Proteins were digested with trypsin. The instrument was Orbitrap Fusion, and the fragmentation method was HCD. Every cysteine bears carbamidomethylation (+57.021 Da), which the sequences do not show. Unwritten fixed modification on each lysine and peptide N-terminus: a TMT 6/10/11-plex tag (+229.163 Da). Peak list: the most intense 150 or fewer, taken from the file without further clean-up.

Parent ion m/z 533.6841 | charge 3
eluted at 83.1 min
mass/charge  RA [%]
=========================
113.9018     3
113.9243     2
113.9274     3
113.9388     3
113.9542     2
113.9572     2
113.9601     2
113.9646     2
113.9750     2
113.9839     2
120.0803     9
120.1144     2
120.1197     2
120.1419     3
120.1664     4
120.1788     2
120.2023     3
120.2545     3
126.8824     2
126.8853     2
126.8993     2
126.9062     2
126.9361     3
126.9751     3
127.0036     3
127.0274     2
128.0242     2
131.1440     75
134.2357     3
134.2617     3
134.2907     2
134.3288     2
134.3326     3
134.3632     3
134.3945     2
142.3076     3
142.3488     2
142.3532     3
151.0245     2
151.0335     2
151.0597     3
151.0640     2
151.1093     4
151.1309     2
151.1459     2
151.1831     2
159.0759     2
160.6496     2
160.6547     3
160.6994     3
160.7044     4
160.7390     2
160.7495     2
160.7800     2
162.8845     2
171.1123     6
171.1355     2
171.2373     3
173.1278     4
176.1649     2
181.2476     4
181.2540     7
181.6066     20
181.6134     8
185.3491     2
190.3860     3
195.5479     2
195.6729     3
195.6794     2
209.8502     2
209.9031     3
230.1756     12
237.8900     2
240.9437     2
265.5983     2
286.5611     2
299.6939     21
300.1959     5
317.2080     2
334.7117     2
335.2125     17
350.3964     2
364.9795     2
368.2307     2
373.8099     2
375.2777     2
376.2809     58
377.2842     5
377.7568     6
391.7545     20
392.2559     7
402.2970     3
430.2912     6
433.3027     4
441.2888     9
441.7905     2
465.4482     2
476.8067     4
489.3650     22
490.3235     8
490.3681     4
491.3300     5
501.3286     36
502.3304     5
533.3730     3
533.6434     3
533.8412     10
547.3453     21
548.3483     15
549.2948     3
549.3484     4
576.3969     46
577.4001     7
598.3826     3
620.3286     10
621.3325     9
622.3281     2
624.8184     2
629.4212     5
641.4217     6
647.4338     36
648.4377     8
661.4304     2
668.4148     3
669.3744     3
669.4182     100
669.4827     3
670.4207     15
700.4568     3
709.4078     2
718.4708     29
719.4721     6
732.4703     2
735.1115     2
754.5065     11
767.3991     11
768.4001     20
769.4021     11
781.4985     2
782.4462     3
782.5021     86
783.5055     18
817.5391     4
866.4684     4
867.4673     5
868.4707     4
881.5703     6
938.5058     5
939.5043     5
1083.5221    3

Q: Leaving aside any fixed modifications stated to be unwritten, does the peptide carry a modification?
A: Negative.

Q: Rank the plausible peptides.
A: SLAPAIVAASIK
Match confidence: very high

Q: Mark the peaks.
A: {"376.2809": "y(1)", "489.3650": "y(2)", "576.3969": "y(3)", "647.4338": "y(4)", "718.4708": "y(5)", "817.5391": "y(6)", "317.2080": "b(1)", "430.2912": "b(2)", "501.3286": "b(3)", "598.3826": "b(4)", "669.4182": "b(5)", "782.5021": "b(6)", "881.5703": "b(7)", "629.4212": "y(4)-H2O", "700.4568": "y(5)-H2O", "402.2970": "a(2)", "641.4217": "a(5)", "754.5065": "a(6)", "171.1123": "VA internal", "131.1440": "reporter", "377.2842": "y(1) iso1", "490.3681": "y(2) iso1", "502.3304": "b(3) iso1", "577.4001": "y(3) iso1", "648.4377": "y(4) iso1", "670.4207": "b(5) iso1", "719.4721": "y(5) iso1", "783.5055": "b(6) iso1"}

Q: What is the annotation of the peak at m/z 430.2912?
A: The peak at m/z 430.2912 is assigned to b(2), which represents the first 2 residues (SL), charge 1+.